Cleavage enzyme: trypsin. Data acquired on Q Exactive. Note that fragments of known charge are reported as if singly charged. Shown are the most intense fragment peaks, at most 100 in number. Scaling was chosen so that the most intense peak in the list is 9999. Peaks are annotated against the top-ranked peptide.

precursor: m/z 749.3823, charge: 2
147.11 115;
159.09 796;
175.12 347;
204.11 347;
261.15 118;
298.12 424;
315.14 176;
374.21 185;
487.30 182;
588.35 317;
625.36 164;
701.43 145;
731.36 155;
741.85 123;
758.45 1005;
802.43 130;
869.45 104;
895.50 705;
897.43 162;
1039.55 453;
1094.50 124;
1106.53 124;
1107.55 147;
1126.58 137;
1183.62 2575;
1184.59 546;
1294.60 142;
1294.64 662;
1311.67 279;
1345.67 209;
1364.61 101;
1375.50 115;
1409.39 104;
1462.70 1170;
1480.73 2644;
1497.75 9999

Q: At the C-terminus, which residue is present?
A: Arginine, R.

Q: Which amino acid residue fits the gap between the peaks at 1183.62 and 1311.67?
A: The gap amounts to 128.05; the matching residue is glutamine (Q) at residue mass 128.06.

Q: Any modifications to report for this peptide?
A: None to report.

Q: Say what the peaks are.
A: {"y(1)": 175.12, "y(3)": 374.21, "y(4)": 487.30, "y(5)": 588.35, "y(6)": 701.43, "y(7)": 758.45, "y(8)": 895.50, "y(10)": 1039.55, "y(11)": 1126.58, "y(12)": 1183.62, "y(13)": 1311.67, "b(2)": 315.14, "y(13)-NH3": 1294.64, "b(2)-NH3": 298.12, "b(11)-H2O": 1106.53, "p": 1497.75, "immonium W": 159.09}

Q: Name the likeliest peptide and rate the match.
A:
1) WQGSGSHGLTIAQR (prob. 99%)

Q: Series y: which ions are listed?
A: y1, y3, y4, y5, y6, y7, y8, y10, y11, y12 and y13.

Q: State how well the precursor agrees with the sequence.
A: By calculation the m/z is 749.3815, which means an error of +1.1 ppm.